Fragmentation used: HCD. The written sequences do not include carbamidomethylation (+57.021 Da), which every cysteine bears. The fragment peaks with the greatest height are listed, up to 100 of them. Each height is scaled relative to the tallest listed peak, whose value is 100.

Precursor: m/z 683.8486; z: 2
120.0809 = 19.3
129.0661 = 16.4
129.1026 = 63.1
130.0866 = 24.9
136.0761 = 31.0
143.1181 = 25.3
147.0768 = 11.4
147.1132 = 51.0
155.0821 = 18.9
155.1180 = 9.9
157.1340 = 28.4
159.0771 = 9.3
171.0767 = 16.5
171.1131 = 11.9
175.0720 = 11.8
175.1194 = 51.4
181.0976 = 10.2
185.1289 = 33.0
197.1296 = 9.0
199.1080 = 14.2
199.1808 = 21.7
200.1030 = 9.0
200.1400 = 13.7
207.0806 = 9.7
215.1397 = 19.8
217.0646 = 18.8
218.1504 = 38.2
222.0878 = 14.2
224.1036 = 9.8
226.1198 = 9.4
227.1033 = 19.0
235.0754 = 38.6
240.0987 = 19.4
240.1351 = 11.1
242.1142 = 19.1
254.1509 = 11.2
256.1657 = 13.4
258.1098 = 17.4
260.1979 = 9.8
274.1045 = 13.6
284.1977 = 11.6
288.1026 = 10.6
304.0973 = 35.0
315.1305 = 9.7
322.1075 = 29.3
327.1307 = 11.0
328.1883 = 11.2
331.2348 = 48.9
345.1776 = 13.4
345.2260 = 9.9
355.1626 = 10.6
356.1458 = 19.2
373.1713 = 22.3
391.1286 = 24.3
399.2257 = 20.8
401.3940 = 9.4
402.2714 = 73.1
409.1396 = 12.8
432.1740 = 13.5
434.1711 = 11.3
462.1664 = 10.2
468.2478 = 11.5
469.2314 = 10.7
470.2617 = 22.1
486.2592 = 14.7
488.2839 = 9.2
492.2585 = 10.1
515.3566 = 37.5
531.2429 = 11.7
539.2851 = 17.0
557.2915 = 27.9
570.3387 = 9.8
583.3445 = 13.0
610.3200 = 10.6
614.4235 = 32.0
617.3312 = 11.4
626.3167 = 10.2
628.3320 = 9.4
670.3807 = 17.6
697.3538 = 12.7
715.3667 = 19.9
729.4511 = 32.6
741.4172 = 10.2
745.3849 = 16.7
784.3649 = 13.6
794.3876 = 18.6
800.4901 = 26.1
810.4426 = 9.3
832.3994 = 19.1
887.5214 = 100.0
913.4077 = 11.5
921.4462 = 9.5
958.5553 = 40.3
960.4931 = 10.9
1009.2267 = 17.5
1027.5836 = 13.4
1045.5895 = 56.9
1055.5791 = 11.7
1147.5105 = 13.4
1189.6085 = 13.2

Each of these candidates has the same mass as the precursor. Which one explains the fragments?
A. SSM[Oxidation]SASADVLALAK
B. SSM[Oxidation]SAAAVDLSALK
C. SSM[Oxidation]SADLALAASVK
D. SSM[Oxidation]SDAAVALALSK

A, that is, SSM[Oxidation]SASADVLALAK. Matching b and y ions: 14 for A, 9 for B, 7 for C and 6 for D.

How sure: 0.99
Peak identities: y1 = 147.1132, y2 = 218.1504, y3 = 331.2348, y4 = 402.2714, y5 = 515.3566, y6 = 614.4235, y7 = 729.4511, y8 = 800.4901, y9 = 887.5214, y10 = 958.5553, y11 = 1045.5895, b2 = 175.0720, b3 = 322.1075, b4 = 409.1396, y1-18 = 129.1026, y1-17 = 130.0866, y2-18 = 200.1400, y11-18 = 1027.5836, b3-64 = 258.1098, b3-18 = 304.0973, b4-18 = 391.1286, b5-18 = 462.1664, a2 = 147.0768, internal ALA = 256.1657, internal SAD = 274.1045, internal VLA = 284.1977, internal DVL = 328.1883, internal SADV = 373.1713, internal ADVL = 399.2257